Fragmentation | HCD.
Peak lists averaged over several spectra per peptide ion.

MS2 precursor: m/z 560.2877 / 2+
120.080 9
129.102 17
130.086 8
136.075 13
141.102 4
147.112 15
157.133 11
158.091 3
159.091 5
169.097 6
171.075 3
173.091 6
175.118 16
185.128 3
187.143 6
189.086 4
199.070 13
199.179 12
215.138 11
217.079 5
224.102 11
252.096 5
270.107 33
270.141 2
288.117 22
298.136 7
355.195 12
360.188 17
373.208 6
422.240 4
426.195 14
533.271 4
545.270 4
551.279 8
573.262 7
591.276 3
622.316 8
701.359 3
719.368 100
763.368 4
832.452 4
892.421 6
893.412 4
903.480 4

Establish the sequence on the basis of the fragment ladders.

For precursor m/z 560.2877 and charge 2+: neutral mass 1118.561 Da.

y series | from C-terminus | start H2O + H+ (19.018):
y1 147.112: +128.094 = K
y3 422.240: +275.128 = perhaps F + Q, or K + M(+15.99) (order unknown)
y4 551.279: +129.039 = E
y5 622.316: +71.037 = A
y6 719.368: +97.052 = P
y7 832.452: +113.084 = L/I
y8 903.480: +71.028 = A
From: last y ion; to: whole peptide (MH+); difference: 216.09 = perhaps C + L/I, or D + T, or E + S (order unknown)

b series | from N-terminus | start H+ (1.007):
b2 217.079: +216.072 = perhaps D + T, or E + S (order unknown)
b3 288.117: +71.038 = A

The steps fix <gap 216.072>ALPAE<gap 275.128>K, where a mass stands for residues that they leave open. Leu and Ile weigh the same, so both are written L.

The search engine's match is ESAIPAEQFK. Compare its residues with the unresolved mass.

ES accounts for the 216.072 gap (calc. 216.075).
QF accounts for the 275.128 gap (calc. 275.127).
Calculated mass 1118.561 Da; observed 1118.561 Da.

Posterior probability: 99%
Matched peaks: 120.080: immonium F; 129.102: y1-H2O; 130.086: y1-NH3; 141.102: int(PA-CO); 147.112: y1; 157.133: int(AI-CO); 169.097: int(PA); 185.128: int(AI); 189.086: a2; 199.070: b2-H2O; 217.079: b2; 270.107: b3-H2O; 288.117: b3; 298.136: int(PAE); 360.188: y6^2; 422.240: y3; 426.195: int(PAEQ); 533.271: y4-H2O; 551.279: y4; 573.262: int(PAEQF); 622.316: y5; 701.359: y6-H2O; 719.368: y6; 832.452: y7; 903.480: y8